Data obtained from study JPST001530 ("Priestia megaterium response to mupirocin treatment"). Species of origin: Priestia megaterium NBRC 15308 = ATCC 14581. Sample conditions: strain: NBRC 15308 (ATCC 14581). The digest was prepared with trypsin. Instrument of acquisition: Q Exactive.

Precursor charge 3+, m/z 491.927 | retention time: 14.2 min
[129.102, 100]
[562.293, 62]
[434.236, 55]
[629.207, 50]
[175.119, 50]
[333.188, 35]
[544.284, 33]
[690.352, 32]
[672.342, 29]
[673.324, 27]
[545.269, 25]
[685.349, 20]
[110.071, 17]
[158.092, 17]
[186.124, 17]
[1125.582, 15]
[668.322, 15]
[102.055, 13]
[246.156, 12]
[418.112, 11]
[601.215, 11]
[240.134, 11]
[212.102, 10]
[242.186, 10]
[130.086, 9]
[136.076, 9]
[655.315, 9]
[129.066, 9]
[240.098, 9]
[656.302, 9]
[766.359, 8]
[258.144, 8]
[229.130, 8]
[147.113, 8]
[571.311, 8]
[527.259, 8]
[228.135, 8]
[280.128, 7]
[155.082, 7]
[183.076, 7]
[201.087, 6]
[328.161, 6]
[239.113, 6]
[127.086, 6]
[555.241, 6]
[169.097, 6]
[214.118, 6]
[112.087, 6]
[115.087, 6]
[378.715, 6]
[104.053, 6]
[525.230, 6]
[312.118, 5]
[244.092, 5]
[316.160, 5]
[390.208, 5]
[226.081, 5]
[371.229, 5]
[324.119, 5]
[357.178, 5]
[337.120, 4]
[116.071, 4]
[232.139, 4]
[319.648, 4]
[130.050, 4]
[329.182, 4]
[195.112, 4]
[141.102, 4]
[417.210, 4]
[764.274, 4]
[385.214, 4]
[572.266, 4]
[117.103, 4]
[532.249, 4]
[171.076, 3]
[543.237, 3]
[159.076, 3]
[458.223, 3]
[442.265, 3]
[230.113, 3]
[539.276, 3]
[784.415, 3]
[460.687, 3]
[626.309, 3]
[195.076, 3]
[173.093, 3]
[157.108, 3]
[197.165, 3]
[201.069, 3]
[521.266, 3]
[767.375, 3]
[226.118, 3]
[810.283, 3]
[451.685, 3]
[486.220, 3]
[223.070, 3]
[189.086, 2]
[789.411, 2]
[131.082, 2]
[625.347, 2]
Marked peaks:
175.119 y1 +R
246.156 y2 +A
333.188 y3 +S
434.236 y4 +T
562.293 y5 +Q
690.352 y6 +Q
242.186 b2 +IK
371.229 b3 +E
442.265 b4 +A
571.311 b5 +E
685.349 b6 +N
784.415 b7 +V
157.108 y1-H2O
158.092 y1-NH3
229.130 y2-NH3
316.160 y3-NH3
417.210 y4-NH3
544.284 y5-H2O
545.269 y5-NH3
672.342 y6-H2O
673.324 y6-NH3
668.322 b6-NH3
131.082 int. SA-CO
159.076 int. SA
171.076 int. TS-H2O
173.093 int. EA-CO
183.076 int. EA-H2O
186.124 int. NV-CO
189.086 int. TS
201.087 int. EA
212.102 int. QT-H2O
214.118 int. NV
226.081 int. EN-H2O
228.135 int. VQ
230.113 int. QT
240.134 int. KE-H2O
244.092 int. EN
258.144 int. KE
329.182 int. KEA
458.223 int. KEAE
102.055 immonium E
112.087 immonium R-NH3
Match: IKEAENVQQTSAR
Confidence in the match: firm
PTMs: none | Protein's organism: Priestia megaterium